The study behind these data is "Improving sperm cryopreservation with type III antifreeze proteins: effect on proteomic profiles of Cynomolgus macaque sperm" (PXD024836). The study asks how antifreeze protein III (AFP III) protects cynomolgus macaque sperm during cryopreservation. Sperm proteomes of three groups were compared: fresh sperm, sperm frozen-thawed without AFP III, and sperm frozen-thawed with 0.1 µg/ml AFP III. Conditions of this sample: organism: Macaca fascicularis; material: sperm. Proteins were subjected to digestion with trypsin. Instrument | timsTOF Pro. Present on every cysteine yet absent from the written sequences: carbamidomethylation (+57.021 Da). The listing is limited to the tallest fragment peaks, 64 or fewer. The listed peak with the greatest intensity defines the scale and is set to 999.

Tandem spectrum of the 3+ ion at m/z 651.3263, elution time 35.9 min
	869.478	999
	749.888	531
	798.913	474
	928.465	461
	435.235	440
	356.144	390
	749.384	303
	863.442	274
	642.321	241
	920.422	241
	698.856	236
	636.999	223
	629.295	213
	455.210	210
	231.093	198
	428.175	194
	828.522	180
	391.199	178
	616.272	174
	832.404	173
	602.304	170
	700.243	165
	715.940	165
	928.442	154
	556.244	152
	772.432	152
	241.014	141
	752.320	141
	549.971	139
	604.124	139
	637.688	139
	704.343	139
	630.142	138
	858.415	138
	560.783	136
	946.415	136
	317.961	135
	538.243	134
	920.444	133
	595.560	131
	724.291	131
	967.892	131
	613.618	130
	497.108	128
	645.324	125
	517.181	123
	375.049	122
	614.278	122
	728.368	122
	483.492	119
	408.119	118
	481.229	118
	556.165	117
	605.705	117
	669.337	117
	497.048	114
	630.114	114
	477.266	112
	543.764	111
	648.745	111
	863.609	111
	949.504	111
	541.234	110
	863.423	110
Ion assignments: 356.144 -> b3, 435.235 -> y8(2+), 455.210 -> b4, 477.266 -> int VTIY, 538.243 -> b5-H2O, 560.783 -> y10(2+), 642.321 -> y11(2+), 645.324 -> precursor-H2O(3+), 669.337 -> b6, 698.856 -> y12(2+), 749.384 -> y13(2+), 749.888 -> y13(2+) iso1, 772.432 -> y7, 798.913 -> y14(2+), 832.404 -> b7, 863.442 -> y15(2+), 869.478 -> y8, 928.442 -> b8-H2O
Top hit: PEEVTIYNHPGVQAELR (high)
Formula: C86H134N24O28
Mass error: -11.7 ppm
Neutral mass: 1950.957 Da
Order not fixed by the main ion series: P1-E2, N8-H9, G11-R17